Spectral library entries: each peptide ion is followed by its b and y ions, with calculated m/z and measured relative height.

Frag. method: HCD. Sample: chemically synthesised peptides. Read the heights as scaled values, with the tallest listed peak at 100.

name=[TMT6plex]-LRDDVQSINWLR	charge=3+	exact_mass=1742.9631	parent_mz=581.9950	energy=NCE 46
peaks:
1270.695  3 = b9
1245.622  2 = y10
1156.652  1 = b8
1130.595  2 = y9
1043.568  5 = b7
1015.568  16 = y8
956.536  4 = b6
916.500  9 = y7
828.478  5 = b5
788.441  20 = y6
785.433  1 = b11^2
729.409  20 = b4
701.409  9 = y5
635.851  13 = b9^2
614.382  5 = b3
588.325  21 = y4
578.830  4 = b8^2
522.288  28 = b7^2
508.288  22 = y8^2
478.772  30 = b6^2
474.282  12 = y3
414.742  9 = b5^2
365.208  100 = b4^2
343.254  16 = b1
307.695  44 = b3^2
288.203  11 = y2
250.181  12 = b2^2
175.119  80 = y1

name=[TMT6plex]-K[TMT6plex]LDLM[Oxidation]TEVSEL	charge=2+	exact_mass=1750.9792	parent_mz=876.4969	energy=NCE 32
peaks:
1305.749  6 = b7
1075.659  5 = b5
928.623  12 = b4
815.539  25 = b3
810.950  12 = b10^2
746.428  21 = b9^2
702.912  45 = b8^2
700.512  5 = b2
653.378  100 = b7^2
588.857  16 = b6^2
587.428  11 = b1
538.333  11 = b5^2
447.245  3 = y4
348.177  4 = y3
132.102  2 = y1

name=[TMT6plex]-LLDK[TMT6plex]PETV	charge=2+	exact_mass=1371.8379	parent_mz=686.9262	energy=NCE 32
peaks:
1030.598  19 = y7
928.623  5 = b4
917.514  12 = y6
802.487  64 = y5
628.387  35 = b7^2
577.863  66 = b6^2
571.365  100 = b3
513.342  6 = b5^2
464.815  46 = b4^2
456.338  17 = b2
445.229  8 = y4
343.254  40 = b1
219.134  2 = y2

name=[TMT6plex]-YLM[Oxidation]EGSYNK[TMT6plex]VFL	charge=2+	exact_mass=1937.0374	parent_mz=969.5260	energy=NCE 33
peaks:
1545.818  7 = y11
1432.734  9 = y10
1285.699  16 = y9
1203.555  9 = b8
1156.656  34 = y8
1099.635  8 = y7
1089.512  4 = b7
1012.603  13 = y6
926.449  5 = b6
903.979  68 = b11^2
849.540  18 = y5
839.417  7 = b5
830.444  100 = b10^2
782.396  20 = b4
780.910  71 = b9^2
653.353  16 = b3
506.318  63 = b2
393.234  95 = b1
279.170  3 = y2

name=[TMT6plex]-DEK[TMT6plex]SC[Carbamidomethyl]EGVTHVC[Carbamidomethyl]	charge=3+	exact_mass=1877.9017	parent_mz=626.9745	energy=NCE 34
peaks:
1464.740  1 = b9
1363.693  1 = b8
1264.624  1 = b7
801.403  9 = b10^2
732.874  100 = b9^2
682.350  76 = b8^2
632.816  60 = b7^2
604.305  23 = b6^2
539.784  8 = b5^2
516.224  3 = y4
474.240  4 = b2
459.768  4 = b4^2
416.252  4 = b3^2
415.176  7 = y3
345.197  8 = b1
278.117  14 = y2
179.048  35 = y1

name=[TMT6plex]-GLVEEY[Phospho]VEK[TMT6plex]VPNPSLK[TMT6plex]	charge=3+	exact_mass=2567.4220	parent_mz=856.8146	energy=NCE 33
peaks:
1684.896  2 = b10
1141.626  2 = y15^2
1099.527  2 = b7
1085.084  5 = y14^2
1040.542  1 = b14^2
1035.550  3 = y13^2
1000.459  2 = b6
983.609  9 = y7
971.029  3 = y12^2
948.500  18 = b12^2
906.507  3 = y11^2
891.478  2 = b11^2
884.540  72 = y6
842.952  100 = b10^2
793.418  48 = b9^2
787.488  4 = y5
784.992  2 = y10^2
757.429  3 = b5
735.458  4 = y9^2
673.445  26 = y4
670.937  11 = y8^2
628.387  6 = b4
576.392  3 = y3
499.344  10 = b3
489.360  4 = y2
442.774  4 = y6^2
400.276  7 = b2
376.276  12 = y1
337.226  2 = y4^2
287.192  4 = b1

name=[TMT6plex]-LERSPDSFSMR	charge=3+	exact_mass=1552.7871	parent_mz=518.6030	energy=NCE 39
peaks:
926.404  11 = y8
839.372  29 = y7
742.319  26 = y6
627.292  92 = y5
624.825  34 = b9^2
606.277  6 = y10^2
581.309  21 = b8^2
541.756  12 = y9^2
540.260  16 = y4
507.775  19 = b7^2
472.297  25 = b2
464.258  100 = b6^2
420.189  11 = y7^2
406.745  3 = b5^2
393.191  18 = y3
358.219  16 = b4^2
343.254  21 = b1
314.703  49 = b3^2
306.159  6 = y2
175.119  86 = y1

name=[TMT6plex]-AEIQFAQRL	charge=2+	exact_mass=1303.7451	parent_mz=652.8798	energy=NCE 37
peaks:
1017.557  13 = b7
1004.552  22 = y8
889.498  35 = b6
875.510  30 = y7
818.461  48 = b5
762.426  26 = y6
671.393  100 = b4
634.367  13 = y5
587.333  30 = b8^2
543.334  39 = b3
487.299  9 = y4
430.250  65 = b2
416.262  4 = y3
301.207  30 = b1
288.203  9 = y2

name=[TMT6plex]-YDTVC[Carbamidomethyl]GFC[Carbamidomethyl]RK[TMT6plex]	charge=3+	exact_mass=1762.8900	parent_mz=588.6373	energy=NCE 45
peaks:
1256.644  3 = y8
1232.528  3 = b8
1155.596  4 = y7
1072.497  5 = b7
1056.528  15 = y6
925.429  18 = b6
896.497  9 = y5
868.407  13 = b5
708.377  28 = b4
686.339  5 = y9^2
628.826  11 = y8^2
609.308  82 = b3
578.302  4 = y7^2
508.260  100 = b2
448.752  6 = y5^2
393.234  20 = b1
376.276  76 = y1
346.707  2 = y3^2
266.692  3 = y2^2

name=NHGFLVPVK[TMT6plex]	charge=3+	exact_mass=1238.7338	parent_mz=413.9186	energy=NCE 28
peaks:
668.352  25 = b6
572.397  100 = y3
569.283  74 = b5
475.344  47 = y2
456.199  38 = b4
376.276  81 = y1
309.131  12 = b3
286.702  84 = y3^2
252.109  18 = b2